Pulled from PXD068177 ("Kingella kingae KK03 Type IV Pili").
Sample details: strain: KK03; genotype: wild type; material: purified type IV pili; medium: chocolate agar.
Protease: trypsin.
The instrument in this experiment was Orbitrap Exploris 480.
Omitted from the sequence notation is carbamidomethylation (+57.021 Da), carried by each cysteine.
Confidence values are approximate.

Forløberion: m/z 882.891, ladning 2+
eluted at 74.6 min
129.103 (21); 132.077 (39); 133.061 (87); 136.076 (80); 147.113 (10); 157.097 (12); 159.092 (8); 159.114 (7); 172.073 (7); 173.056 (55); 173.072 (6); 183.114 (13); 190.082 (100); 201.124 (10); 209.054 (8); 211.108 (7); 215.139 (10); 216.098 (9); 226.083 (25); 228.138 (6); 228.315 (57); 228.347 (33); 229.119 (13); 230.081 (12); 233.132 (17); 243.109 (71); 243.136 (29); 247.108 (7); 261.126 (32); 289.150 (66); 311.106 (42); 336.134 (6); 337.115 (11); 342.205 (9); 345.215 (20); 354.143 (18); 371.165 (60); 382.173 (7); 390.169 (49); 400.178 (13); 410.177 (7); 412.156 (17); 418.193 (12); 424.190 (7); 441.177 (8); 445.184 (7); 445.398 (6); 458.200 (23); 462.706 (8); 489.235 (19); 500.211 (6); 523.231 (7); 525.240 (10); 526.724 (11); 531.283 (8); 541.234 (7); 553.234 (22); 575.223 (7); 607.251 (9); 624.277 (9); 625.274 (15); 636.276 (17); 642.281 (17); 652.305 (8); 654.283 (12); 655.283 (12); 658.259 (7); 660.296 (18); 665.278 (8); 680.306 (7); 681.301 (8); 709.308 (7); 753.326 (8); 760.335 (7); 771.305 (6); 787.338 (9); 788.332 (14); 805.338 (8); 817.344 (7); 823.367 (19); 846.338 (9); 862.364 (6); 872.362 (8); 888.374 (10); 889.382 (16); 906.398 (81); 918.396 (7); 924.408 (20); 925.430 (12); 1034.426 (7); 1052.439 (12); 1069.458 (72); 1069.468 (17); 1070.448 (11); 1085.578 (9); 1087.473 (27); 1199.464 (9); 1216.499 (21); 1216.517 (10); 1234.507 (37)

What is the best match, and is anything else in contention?
NQQSTTYTYM(+15.99)LEVGN
ID confidence: almost certain
Next best: -

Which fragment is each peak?
y1	133.061
y2	190.082
y3	289.150
y4	418.193
y5	531.283
b2	243.109
b3	371.165
b4	458.200
b6	660.296
b7	823.367
b8	924.408
b9	1087.473
b10	1234.507
y2-H2O	172.073
y2-NH3	173.056
b2-NH3	226.083
b3-NH3	354.143
b4-NH3	441.177
b5-H2O	541.234
b6-H2O	642.281
b8-H2O	906.398
b9-H2O	1069.458
b9-NH3	1070.448
b10-H2O	1216.499
int VG-CO	129.103
int VG	157.097
int EV-CO	201.124
int EV-H2O	211.108
int LE-CO	215.139
int QS	216.098
int EV	229.119
int M(+15.99)L-CO	233.132
int LE	243.136
int M(+15.99)L	261.126
int YM(+15.99)	311.106
int LEV	342.205
int M(+15.99)LE	390.169
int TYM(+15.99)	412.156
int YM(+15.99)L	424.190
int TYM(+15.99)L	525.240
int YM(+15.99)LE	553.234
int YTYM(+15.99)	575.223
imm(Y)	136.076

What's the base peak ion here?
The peak at m/z 190.082 is y2: the last 2 residues (GN), charge 1+.

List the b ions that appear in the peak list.
b2, b3, b4, b6, b7, b8, b9 and b10.

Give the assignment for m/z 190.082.
At m/z 190.082 the ion is y2, which denotes the last 2 residues (GN), charge 1+.

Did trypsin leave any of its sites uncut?
None.